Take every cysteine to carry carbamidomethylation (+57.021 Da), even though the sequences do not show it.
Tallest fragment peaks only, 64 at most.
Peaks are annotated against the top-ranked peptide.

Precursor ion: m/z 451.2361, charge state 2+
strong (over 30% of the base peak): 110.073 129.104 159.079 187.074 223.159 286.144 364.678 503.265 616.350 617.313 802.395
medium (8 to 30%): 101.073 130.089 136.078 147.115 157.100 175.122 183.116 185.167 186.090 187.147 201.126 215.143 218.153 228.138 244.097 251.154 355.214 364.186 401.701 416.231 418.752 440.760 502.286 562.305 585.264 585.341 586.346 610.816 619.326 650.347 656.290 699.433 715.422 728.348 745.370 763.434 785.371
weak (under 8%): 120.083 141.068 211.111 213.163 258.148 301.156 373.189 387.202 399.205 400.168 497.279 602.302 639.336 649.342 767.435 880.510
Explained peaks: y1 +K = 147.115, y2 +A = 218.153, y3 +H = 355.214, y4 +F = 502.286, y5 +D = 617.313, y6 +Q = 745.370, y6++ = 373.189, y7 +G = 802.395, y7++ = 401.701, b2 +VG = 157.100, y1-NH3 = 130.089, y2-NH3 = 201.126, y6-NH3 = 728.348, y6-H2O++ = 364.186, y6-NH3++ = 364.678, y7-NH3 = 785.371, a2 = 129.104, DFH internal = 400.168, Imm-Q = 101.073, Imm-H = 110.073, Imm-F = 120.083
Candidate: VGQDFHAK (near certain, 99%)
Mods: none
Formula: C40H60N12O12
Calculated monoisotopic mass: 900.4454 Da
Intensity explained: 41%
Protein: Potassium-dependent GTPase involved in ribosome 30S assembly (yqeH, A0A1D2KYZ3)
Location: 321-328
Observed mass: 900.458 Da
Termini: one end was not made by the enzyme
Stretches of unproven order: none

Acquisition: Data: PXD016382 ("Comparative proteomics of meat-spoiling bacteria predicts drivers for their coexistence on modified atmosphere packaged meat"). Sample conditions: material: bacterial cells; medium: meat simulation medium; time: exponential growth phase. Proteolytic enzyme: trypsin. Fragmentation was carried out by HCD, with Q Exactive HF-X as the instrument.